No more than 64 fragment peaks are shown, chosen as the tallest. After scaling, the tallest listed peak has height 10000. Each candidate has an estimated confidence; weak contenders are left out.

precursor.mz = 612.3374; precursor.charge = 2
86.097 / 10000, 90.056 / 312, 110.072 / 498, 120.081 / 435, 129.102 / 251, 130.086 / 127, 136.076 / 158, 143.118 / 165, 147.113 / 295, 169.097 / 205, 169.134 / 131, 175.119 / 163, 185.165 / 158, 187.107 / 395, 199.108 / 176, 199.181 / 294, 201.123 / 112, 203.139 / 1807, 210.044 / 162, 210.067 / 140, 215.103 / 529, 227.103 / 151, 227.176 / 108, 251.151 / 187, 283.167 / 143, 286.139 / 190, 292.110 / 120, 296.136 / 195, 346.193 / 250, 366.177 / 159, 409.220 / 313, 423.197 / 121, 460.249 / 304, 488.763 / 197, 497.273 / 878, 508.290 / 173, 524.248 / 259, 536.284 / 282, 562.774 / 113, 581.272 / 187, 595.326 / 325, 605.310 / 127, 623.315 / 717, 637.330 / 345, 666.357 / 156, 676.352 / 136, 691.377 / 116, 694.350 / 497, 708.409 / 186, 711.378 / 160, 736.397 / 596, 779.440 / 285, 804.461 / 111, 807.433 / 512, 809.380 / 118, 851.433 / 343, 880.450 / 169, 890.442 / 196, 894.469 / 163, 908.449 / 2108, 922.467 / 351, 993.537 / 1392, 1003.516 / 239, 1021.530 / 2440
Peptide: VDLGTHIDGLIA, 99%
Modified residues: none
Theoretical neutral mass: 1222.6558 Da
Error: +3.7 ppm
Explained intensity: 72%
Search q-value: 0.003
Protein match: Peptidase M24 domain-containing protein (CELE_W08E12.7, Q9N5B3)
Precursor neutral mass: 1222.660 Da
Specificity: one end was not made by the enzyme
Order not fixed by the main ion series: V1-D2, L3-H6
Peak identities:
86.097: immonium L/I
90.056: y1
110.072: immonium H
187.107: a2
199.181: int LI-CO
203.139: y2
215.103: b2
227.176: int LI
251.151: int HI
286.139: int DLG
296.136: int GTH
366.177: int HID
409.220: int LGTH
423.197: int HIDG
605.310: b6-H2O
623.315: b6
708.409: a7
736.397: b7
851.433: b8
880.450: a9
890.442: b9-H2O
908.449: b9
993.537: a10
1003.516: b10-H2O
1021.530: b10

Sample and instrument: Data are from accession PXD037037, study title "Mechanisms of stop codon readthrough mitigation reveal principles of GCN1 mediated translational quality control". Organisms in this study: Caenorhabditis elegans and Homo sapiens. Enzyme: trypsin. MS2 spectra: HCD, acquired on Q Exactive HF.